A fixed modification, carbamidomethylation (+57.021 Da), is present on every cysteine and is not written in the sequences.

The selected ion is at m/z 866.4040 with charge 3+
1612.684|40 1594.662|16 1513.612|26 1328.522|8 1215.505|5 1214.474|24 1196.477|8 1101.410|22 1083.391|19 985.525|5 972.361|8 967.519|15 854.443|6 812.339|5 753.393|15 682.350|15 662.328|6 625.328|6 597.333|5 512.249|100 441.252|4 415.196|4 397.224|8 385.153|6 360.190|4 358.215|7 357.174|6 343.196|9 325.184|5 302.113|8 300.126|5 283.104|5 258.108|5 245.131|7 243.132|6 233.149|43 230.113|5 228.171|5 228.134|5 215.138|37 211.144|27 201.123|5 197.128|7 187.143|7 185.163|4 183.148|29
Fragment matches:
233.149 → y2
985.525 → y9
243.132 → b2
972.361 → b8
1101.410 → b9
1214.474 → b10
1328.522 → b11
1513.612 → b13
1612.684 → b14
343.196 → y4-H2O
967.519 → y9-H2O
385.153 → b3-H2O
1083.391 → b9-H2O
1196.477 → b10-H2O
1594.662 → b14-H2O
215.138 → a2
183.148 → int. PL-CO
197.128 → int. VP
211.144 → int. PL
228.134 → int. LN
230.113 → int. GAT
300.126 → int. NGQ
302.113 → int. WD
325.184 → int. QVP
357.174 → int. NEL
397.224 → int. PLW
415.196 → int. LWD
512.249 → int. PLWD
625.328 → int. PLWDL
682.350 → int. PLWDLG
Proposed sequence: ELCSACHNELNGQVPLWDLGATL (prob. 90%)
PTMs: only the fixed ones
Chemical formula: C111H173N31O37S2
Calculated monoisotopic mass: 2596.2050 Da
Precursor error: -5.7 ppm
Share of listed intensity explained: 84%
Cleavage: one end was not made by the enzyme
Stretches of unproven order: E1-L2, C3-N8, G12-Q13, P15-A21, T22-L23

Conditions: The protein sample was treated with trypsin for digestion. These spectra were measured on Q Exactive Plus.